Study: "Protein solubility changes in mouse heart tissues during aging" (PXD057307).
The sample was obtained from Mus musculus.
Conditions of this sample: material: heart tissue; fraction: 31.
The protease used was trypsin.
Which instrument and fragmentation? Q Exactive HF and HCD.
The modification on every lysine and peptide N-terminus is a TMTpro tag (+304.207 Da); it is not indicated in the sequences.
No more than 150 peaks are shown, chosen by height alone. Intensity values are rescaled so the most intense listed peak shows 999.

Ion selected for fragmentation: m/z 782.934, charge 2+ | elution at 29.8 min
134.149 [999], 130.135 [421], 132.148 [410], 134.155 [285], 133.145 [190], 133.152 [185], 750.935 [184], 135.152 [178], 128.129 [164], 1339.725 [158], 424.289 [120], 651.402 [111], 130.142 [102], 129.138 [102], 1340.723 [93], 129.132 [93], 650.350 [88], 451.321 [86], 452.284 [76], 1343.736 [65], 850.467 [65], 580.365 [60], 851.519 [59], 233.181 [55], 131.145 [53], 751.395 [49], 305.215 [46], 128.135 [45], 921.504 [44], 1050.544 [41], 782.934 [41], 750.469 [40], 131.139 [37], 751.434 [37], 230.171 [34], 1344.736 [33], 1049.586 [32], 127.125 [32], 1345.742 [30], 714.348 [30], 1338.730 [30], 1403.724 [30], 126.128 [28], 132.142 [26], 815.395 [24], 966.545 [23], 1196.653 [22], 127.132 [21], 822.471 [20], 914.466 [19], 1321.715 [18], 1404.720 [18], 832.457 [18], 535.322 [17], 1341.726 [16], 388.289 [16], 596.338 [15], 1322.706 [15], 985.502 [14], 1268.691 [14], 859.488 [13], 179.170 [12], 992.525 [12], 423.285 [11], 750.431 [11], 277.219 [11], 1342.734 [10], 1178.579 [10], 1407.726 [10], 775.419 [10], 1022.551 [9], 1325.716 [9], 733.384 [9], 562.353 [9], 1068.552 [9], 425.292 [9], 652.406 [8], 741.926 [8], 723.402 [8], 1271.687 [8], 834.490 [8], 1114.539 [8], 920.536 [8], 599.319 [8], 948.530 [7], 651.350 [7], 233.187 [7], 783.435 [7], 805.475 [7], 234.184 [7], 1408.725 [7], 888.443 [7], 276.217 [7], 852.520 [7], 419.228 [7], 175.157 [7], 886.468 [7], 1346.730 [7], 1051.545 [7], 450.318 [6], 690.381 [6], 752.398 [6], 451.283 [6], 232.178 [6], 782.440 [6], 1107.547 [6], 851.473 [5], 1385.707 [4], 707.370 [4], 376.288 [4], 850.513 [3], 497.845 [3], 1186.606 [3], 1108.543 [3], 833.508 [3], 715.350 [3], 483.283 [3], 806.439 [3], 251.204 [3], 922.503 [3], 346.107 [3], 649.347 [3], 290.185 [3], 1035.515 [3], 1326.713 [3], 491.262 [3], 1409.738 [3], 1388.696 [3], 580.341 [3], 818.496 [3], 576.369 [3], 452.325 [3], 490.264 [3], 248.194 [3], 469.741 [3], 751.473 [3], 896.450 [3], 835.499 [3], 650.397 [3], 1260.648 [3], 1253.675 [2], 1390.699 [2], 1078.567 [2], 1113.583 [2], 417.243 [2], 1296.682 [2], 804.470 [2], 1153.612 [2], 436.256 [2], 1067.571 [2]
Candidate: FM[Oxidation]DTVAEK, probability 99%
Chemical formula: C57[13C]14H115N11[15N]4O21S; Protein match: Clusterin (Clu, Q06890); Protein's organism: Mus musculus; Observed mass: 1563.853 Da
Explained peaks:
ion	m/z
y1+	451.321
y2+	580.365
y3+	651.402
y4+	750.469
y5+	851.519
y6+	966.545
y7+	1113.583
b1+	452.284
b2+	599.319
b3+	714.348
b4+	815.395
b5+	914.466
b6+	985.502
b7+	1114.539
y2-H2O+	562.353
y5-H2O+	833.508
y5-NH3+	834.490
y6-H2O+	948.530
y7-CH4SO+	1049.586
b2-CH4SO+	535.322
b3-CH4SO+	650.350
b4-CH4SO+	751.395
b5-CH4SO+	850.467
b5-H2O+	896.450
b6-CH4SO+	921.504
b7-CH4SO+	1050.544
a1+	424.289
a5+	886.468
precursor-CH4SO++	750.935
precursor++	782.934
whole tag	305.215
reporter	126.128
reporter	127.125
reporter	127.132
reporter	128.129
reporter	128.135
reporter	129.132
reporter	129.138
reporter	130.135
reporter	130.142
reporter	131.139
reporter	131.145
reporter	132.142
reporter	132.148
reporter	133.145
reporter	133.152
reporter	134.149
reporter	134.155
reporter	135.152
a1+ iso1	425.292
y1+ iso1	452.325
b3-CH4SO+ iso1	651.350
y3+ iso1	652.406
b3+ iso1	715.350
precursor-CH4SO++ iso1	751.434
b4-CH4SO+ iso1	752.398
precursor++ iso1	783.435
y5-NH3+ iso1	835.499
b5-CH4SO+ iso1	851.473
y5+ iso1	852.520
b6-CH4SO+ iso1	922.503
b7-CH4SO+ iso1	1051.545